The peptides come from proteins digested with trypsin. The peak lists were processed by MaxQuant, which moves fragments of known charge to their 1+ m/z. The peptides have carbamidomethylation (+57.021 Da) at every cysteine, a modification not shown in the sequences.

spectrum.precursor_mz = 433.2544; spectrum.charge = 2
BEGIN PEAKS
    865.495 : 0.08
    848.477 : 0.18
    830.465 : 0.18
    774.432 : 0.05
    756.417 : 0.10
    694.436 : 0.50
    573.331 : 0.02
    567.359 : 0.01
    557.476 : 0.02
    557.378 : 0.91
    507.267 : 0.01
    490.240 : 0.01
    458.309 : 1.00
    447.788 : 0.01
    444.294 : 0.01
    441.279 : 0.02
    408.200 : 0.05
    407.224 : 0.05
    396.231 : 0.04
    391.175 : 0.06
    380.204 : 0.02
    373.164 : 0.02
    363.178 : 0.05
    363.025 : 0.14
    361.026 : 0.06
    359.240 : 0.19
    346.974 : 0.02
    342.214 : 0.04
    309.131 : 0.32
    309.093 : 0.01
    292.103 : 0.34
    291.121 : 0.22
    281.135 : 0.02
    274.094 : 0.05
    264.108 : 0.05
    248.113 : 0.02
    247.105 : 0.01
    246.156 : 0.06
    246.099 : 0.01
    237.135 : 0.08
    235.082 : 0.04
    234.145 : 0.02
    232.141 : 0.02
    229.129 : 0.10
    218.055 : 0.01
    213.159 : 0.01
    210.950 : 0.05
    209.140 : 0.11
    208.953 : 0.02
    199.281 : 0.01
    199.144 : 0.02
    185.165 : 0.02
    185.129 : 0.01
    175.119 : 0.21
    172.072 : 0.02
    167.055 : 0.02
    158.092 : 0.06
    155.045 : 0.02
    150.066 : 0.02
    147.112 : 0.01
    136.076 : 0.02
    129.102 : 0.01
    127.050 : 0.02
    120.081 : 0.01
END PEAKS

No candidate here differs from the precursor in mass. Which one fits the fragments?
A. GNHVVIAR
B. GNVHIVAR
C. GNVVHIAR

Answer: A (GNHVVIAR). Per candidate, the matched b and y ions number 10 for A, 6 for B and 6 for C.

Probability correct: 0.99
Assignments: 155.045 -> b2-17 | 158.092 -> y1-17 | 172.072 -> b2 | 175.119 -> y1 | 185.129 -> internal-IA | 185.165 -> internal-VI-28 | 199.144 -> internal-VV | 209.140 -> internal-HV-28 | 213.159 -> internal-VI | 229.129 -> y2-17 | 237.135 -> internal-HV | 246.156 -> y2 | 281.135 -> a3 | 291.121 -> b3-18 | 292.103 -> b3-17 | 309.131 -> b3 | 342.214 -> y3-17 | 359.240 -> y3 | 380.204 -> a4 | 391.175 -> b4-17 | 396.231 -> y7-17^2 | 408.200 -> b4 | 441.279 -> y4-17 | 458.309 -> y4 | 490.240 -> b5-17 | 507.267 -> b5 | 557.378 -> y5 | 694.436 -> y6 | 865.495 -> p